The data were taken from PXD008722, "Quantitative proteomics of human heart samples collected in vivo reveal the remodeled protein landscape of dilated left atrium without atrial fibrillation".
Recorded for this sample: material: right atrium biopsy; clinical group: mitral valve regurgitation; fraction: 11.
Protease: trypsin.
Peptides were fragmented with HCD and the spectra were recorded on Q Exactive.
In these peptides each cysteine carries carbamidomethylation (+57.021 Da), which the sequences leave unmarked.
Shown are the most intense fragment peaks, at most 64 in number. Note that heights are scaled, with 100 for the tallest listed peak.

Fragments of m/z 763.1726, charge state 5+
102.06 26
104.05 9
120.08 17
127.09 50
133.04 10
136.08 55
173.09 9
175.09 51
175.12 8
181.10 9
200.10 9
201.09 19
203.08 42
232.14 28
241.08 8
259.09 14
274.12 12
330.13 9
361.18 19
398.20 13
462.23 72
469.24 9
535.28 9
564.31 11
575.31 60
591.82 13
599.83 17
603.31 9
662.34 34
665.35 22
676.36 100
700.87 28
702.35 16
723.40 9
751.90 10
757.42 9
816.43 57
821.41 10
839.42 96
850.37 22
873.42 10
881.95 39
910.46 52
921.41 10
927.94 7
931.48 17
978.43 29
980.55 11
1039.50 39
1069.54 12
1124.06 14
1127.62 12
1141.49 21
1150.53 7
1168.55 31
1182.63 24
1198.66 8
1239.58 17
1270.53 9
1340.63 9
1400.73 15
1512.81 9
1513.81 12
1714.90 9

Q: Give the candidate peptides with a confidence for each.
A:
* AMASINERPVIFALSNPTAQAECTAEEAYTLTEGR (very strong)

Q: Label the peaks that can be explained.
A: 175.12 is y1 +R; 232.14 is y2 +G; 361.18 is y3 +E; 181.10 is y3(2+); 462.23 is y4 +T; 575.31 is y5 +L; 676.36 is y6 +T; 839.42 is y7 +Y; 910.46 is y8 +A; 1039.50 is y9 +E; 1168.55 is y10 +E; 1239.58 is y11 +A; 1340.63 is y12 +T; 203.08 is b2 +AM; 274.12 is b3 +A; 873.42 is b8; 1069.54 is b10 +PV; 535.28 is b10(2+); 1182.63 is b11 +I; 591.82 is b11(2+); 665.35 is b12(2+) +F; 1400.73 is b13 +A; 700.87 is b13(2+); 1513.81 is b14 +L; 757.42 is b14(2+); 1714.90 is b16 +SN; 821.41 is y7-H2O; 1150.53 is y10-H2O; 1141.49 is y21-NH3(2+); 175.09 is a2; 173.09 is int. TA; 200.10 is int. AQ; 201.09 is int. AE; 241.08 is int. EE-H2O; 259.09 is int. EE; 330.13 is int. AEE; 398.20 is int. PTAQ; 469.24 is int. PTAQA; 102.06 is imm E; 104.05 is imm M; 120.08 is imm F; 133.04 is imm C(cam); 136.08 is imm Y

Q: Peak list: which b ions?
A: b2, b3, b8, b10, b11, b12, b13, b14 and b16.

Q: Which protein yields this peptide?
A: NAD-dependent malic enzyme, mitochondrial (ME2, P23368), residues 406 to 440.

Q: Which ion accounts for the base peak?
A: m/z 676.36 is labelled y6, which refers to the last 6 residues (TLTEGR), charge 1+.

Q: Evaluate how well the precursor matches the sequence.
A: The m/z should be 763.1711 in theory, so the error is +1.9 ppm.